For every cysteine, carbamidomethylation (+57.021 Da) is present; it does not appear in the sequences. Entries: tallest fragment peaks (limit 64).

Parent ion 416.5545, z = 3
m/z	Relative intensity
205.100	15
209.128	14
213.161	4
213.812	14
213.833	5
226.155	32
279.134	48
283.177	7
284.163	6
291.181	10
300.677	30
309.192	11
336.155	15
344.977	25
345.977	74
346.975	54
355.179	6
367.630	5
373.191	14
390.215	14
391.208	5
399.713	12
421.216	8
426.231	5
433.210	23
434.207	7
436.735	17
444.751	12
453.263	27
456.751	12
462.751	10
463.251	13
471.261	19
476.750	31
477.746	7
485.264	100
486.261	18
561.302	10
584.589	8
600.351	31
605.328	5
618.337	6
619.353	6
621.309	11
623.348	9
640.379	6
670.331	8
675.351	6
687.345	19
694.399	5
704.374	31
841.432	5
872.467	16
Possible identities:
1) KPM(+15.99)K(+72.02)NKPGPY	0.85
Precursor error: +2.9 ppm
Backbone bonds with an ion: 7 of 9
Protein match: Nucleolar and coiled-body phosphoprotein 1 (NOLC1, Q14978)
Protein positions: 280-289
Termini: one end was not made by the enzyme
Residues the ladder does not order: K1-P2, P9-Y10
Peak identities:
485.264 → b8++
279.134 → y2
226.155 → b2
476.750 → b8-NH3++
433.210 → y4
687.345 → b5
336.155 → y3
209.128 → b2-NH3
373.191 → b3
399.713 → b6-NH3++
456.751 → b7++
309.192 → b3-CH4SO
561.302 → y5
623.348 → b5-CH4SO
670.331 → b5-NH3
283.177 → int KPG
675.351 → y6
355.179 → b3-H2O

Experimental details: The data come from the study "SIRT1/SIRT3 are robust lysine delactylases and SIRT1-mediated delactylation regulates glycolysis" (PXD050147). The sample was obtained from Homo sapiens. Recorded for this sample: strain: HepG2; material: cells; health: hepatoblastoma; genotype: SIRT1 knockout; extract: lysine lactylation peptide enrichment (pan anti-Kla). The digestion used trypsin. Recorded with HCD fragmentation (instrument: Q Exactive HF).